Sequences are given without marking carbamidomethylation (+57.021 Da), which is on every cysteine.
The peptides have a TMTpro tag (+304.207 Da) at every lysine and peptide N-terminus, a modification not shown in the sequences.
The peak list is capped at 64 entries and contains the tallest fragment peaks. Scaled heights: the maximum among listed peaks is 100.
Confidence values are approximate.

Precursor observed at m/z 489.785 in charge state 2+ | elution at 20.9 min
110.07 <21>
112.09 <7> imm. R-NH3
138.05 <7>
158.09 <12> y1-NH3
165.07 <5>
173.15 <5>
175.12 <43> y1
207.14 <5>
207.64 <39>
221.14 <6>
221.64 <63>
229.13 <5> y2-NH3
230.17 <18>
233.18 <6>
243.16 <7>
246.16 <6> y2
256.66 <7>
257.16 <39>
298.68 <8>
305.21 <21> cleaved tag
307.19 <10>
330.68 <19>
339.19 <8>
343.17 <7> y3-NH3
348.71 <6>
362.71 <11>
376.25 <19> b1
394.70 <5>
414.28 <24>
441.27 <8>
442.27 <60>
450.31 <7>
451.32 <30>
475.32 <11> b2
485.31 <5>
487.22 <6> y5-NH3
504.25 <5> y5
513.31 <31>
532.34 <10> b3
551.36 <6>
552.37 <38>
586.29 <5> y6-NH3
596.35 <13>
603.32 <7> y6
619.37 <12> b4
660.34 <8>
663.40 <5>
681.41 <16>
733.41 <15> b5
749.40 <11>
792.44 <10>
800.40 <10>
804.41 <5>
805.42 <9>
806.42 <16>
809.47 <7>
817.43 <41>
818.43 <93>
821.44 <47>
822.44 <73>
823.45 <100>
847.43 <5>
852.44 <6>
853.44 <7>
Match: AVGSNAR [90%]
Modifications: only the fixed ones | Calculated monoisotopic mass: 977.5579 Da | Intensity explained: 16% | Backbone bonds with an ion: 6 of 6 | Source protein: Protein-glutamine gamma-glutamyltransferase E (TGM3, Q08188) | Residues: 427-433 | Precursor neutral mass: 977.555 Da | Residues the ladder does not order: none

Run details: Derived from Homo sapiens. Peptides were generated by digestion with trypsin. Spectra were acquired by HCD fragmentation; the instrument was Orbitrap Exploris 480.